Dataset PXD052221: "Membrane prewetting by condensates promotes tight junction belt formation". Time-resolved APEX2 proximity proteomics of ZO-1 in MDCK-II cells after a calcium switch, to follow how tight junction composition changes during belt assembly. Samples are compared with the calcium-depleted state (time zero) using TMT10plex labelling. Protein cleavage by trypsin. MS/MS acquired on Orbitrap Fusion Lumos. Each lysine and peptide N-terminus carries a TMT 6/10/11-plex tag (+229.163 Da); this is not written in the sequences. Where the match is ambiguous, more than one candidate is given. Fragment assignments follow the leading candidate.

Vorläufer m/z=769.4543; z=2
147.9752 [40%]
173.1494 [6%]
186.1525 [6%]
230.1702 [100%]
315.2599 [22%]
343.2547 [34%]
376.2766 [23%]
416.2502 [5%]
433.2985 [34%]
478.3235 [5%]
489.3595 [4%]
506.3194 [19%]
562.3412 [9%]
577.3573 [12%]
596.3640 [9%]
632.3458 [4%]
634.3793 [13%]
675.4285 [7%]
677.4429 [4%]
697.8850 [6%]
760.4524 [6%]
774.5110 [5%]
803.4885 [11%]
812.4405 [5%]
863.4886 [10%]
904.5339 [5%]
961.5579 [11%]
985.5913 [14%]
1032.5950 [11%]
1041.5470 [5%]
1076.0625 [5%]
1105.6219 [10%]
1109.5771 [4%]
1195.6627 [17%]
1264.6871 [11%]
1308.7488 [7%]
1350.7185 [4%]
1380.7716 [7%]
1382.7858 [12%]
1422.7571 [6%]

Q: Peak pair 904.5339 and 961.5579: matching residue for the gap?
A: Difference 57.0240, in line with glycine (G) (residue mass 57.0215).

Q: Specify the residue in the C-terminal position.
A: The residue is lysine (K).

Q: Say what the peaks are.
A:
| m/z | ion |
|---|---|
| 376.28 | y(1) +K |
| 433.30 | y(2) +G |
| 562.34 | y(3) +E |
| 675.43 | y(4) +L |
| 803.49 | y(6) +GA |
| 904.53 | y(7) +T |
| 961.56 | y(8) +G |
| 1032.60 | y(9) +A |
| 1195.66 | y(10) +Y |
| 343.25 | b(1) +I |
| 506.32 | b(2) +Y |
| 577.36 | b(3) +A |
| 634.38 | b(4) +G |
| 863.49 | b(7) +TGA |
| 1105.62 | b(9) +LE |
| 315.26 | a(1) |
| 478.32 | a(2) |
| 760.45 | prec-H2O²⁺ |
| 230.17 | tag ion |

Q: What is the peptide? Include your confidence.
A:
  IYAGTGALEGK (very high, 99%)

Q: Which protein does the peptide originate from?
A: Synaptojanin-1 (SYNJ1, A0A8C0TXC7), residues 439 to 449.

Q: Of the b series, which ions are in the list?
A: b1, b2, b3, b4, b7 and b9.

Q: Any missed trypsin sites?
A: No site was missed.